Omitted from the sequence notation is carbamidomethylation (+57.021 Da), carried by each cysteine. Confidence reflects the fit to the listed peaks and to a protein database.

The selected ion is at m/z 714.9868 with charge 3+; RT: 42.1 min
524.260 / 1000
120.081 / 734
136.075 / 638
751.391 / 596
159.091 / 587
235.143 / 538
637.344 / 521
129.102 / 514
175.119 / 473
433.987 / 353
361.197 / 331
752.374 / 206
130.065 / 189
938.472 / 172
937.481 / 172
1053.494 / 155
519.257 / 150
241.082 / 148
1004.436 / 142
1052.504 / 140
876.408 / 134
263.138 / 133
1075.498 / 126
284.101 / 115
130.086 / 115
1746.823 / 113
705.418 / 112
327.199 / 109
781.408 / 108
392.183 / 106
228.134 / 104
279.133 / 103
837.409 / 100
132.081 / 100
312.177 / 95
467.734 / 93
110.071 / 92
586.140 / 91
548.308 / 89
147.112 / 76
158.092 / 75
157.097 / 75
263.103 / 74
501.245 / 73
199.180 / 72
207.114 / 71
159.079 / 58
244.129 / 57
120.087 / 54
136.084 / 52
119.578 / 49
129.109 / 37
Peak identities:
ion	m/z
immonium F	120.08
immonium Y	136.08
y1-NH3	158.09
immonium W	159.09
y1	175.12
internal NL	228.13
internal DK	244.13
b2	263.10
y2	361.20
b4-H2O	501.25
b4	519.26
y3	524.26
y4	637.34
y5	751.39
y6	937.48
y7	1052.50
Interpretation: FDKQEQN(+0.98)AEDWNLYWR, 0.65 / FDKQEQ(+0.98)NAEDWNLYWR, 0.30
From protein: Probable tubulin polyglutamylase TTLL2 (TTLL2, Q9BWV7) | Organism: Homo sapiens

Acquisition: Sample from Homo sapiens. Digestion enzyme: trypsin. Precursor fragmentation: HCD.